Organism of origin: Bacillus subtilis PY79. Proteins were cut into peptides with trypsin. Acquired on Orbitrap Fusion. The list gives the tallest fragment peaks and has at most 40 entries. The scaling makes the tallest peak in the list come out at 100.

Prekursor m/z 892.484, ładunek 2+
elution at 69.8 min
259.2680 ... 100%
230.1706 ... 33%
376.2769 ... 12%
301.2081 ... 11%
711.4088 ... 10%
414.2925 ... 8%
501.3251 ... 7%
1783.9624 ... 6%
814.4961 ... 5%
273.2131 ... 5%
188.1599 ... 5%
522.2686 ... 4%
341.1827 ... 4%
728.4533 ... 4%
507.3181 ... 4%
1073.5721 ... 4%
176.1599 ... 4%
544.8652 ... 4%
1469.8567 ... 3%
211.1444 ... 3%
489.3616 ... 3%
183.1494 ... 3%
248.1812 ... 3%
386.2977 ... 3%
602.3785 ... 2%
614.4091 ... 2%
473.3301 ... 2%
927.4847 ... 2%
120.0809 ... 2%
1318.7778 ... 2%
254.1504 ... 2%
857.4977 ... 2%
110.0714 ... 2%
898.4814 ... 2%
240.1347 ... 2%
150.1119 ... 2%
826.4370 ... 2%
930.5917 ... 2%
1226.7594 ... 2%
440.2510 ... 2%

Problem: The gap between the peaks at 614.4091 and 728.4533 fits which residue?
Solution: The separation is 114.0442, consistent with asparagine (N) at residue mass 114.0429.

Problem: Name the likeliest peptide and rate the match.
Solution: (+229.16)-ALSLNETDGFMK(+229.16)
Est. probability: 99%

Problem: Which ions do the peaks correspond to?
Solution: 230.1706 intact tag, 376.2769 y1, 301.2081 b1, 711.4088 y4, 414.2925 b2, 501.3251 b3, 1783.9624 precursor, 273.2131 a1, 728.4533 b5, 507.3181 y2, 1073.5721 b8, 386.2977 a2, 614.4091 b4, 473.3301 a3, 927.4847 y6, 120.0809 F immonium, 857.4977 b6, 826.4370 y5